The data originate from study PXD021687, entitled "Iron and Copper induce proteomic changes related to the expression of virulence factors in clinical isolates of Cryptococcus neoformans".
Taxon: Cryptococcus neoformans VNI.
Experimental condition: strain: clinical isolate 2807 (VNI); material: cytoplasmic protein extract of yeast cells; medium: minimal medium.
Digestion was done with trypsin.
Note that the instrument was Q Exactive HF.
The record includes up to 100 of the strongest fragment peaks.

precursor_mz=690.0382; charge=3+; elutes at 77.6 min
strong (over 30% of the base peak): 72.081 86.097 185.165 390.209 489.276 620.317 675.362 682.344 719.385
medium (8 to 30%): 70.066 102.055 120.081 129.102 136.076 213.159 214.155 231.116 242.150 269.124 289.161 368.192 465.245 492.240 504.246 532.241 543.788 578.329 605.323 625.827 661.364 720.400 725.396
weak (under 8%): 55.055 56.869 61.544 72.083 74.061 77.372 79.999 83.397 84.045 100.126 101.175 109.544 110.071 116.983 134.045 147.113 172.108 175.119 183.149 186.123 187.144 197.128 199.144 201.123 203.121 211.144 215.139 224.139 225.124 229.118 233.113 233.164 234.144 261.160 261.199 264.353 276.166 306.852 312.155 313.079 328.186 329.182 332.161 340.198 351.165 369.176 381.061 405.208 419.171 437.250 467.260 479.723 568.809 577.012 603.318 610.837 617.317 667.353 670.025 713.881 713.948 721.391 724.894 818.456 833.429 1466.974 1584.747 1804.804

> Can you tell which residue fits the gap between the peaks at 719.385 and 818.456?
A residue mass of 99.068, that of valine (V), matches the observed gap of 99.071.

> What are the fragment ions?
175.119 -> y1 +R; 289.161 -> y3 +GG; 390.209 -> y4 +T; 489.276 -> y5 +V; 620.317 -> y6 +M; 719.385 -> y7 +V; 818.456 -> y8 +V; 543.788 -> y11 2+ +PGN; 213.159 -> b2 +IV; 328.186 -> b3 +D; 465.245 -> b4 +H; 578.329 -> b5 +I; 568.809 -> b10 2+; 625.827 -> b11 2+ +N; 675.362 -> b12 2+ +V; 724.894 -> b13 2+ +V; 617.317 -> b11-NH3 2+; 185.165 -> a2; 437.250 -> a4; 199.144 -> VV internal; 201.123 -> VT internal; 203.121 -> VM-CO internal; 231.116 -> VM internal; 269.124 -> PGN internal; 332.161 -> MVT internal; 368.192 -> PGNV internal; 467.260 -> PGNVV internal; 70.066 -> immonium P; 72.081 -> immonium V; 74.061 -> immonium T; 84.045 -> immonium E-H2O; 86.097 -> immonium L/I; 102.055 -> immonium E; 110.071 -> immonium H; 120.081 -> immonium F; 725.396 -> b13 2+ 13C

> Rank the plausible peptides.
IVDHIKFEPGNVVMVTGGR (confidence 0.99)